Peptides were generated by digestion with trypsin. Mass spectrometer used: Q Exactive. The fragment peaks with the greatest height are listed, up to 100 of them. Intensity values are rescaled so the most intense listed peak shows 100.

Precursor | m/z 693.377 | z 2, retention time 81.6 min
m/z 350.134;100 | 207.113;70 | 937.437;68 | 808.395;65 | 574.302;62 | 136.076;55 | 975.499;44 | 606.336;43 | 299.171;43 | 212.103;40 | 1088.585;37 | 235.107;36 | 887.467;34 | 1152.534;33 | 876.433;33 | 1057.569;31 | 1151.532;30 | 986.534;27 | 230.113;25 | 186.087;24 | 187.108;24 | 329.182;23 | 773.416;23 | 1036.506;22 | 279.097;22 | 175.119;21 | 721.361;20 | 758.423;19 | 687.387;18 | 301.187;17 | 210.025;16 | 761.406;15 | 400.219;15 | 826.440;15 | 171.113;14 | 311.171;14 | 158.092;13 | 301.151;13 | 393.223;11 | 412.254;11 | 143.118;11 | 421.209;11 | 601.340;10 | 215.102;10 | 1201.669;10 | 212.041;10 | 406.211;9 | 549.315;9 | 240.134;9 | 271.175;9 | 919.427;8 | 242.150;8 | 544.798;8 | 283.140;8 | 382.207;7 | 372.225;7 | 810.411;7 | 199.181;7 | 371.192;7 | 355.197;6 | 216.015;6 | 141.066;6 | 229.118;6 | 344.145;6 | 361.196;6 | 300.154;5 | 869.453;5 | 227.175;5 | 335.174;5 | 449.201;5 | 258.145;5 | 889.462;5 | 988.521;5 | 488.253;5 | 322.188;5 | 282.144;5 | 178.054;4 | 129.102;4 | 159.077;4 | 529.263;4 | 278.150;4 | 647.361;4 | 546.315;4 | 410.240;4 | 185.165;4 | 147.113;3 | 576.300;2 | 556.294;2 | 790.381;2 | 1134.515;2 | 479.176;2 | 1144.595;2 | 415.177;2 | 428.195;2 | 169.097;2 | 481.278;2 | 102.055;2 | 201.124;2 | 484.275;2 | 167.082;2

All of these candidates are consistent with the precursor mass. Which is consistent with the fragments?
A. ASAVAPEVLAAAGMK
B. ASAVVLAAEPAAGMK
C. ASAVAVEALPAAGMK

C.

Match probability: 99%
Peaks accounted for: immonium E 102.055, y1-H2O 129.102, b2-H2O 141.066, y1 147.113, b2 159.077, b3-H2O 212.103, b3 230.113, internal PAA 240.134, internal AVA 242.150, internal SAV 258.145, y2 278.150, internal AVE-H2O 282.144, internal AVE 300.154, a4 301.187, b4-H2O 311.171, b4 329.182, y3 335.174, internal AVEA 371.192, a5 372.225, b5-H2O 382.207, b5 400.219, y4 406.211, internal PAAGM 428.195, b6-H2O 481.278, y6 574.302, y7 687.387, y8 758.423, y9-H2O 869.453, y9 887.467, y10 986.534, y11 1057.569
Likely co-fragmented peptide: AYDVESDGGVAFR (2+, m/z 693.32): y1 175.119, b2 235.107, y2 322.188, b3 350.134, y3 393.223, b4 449.201, y5 549.315, y6 606.336, y7 721.361, y8 808.395, y9 937.437, y10 1036.506, y11 1151.532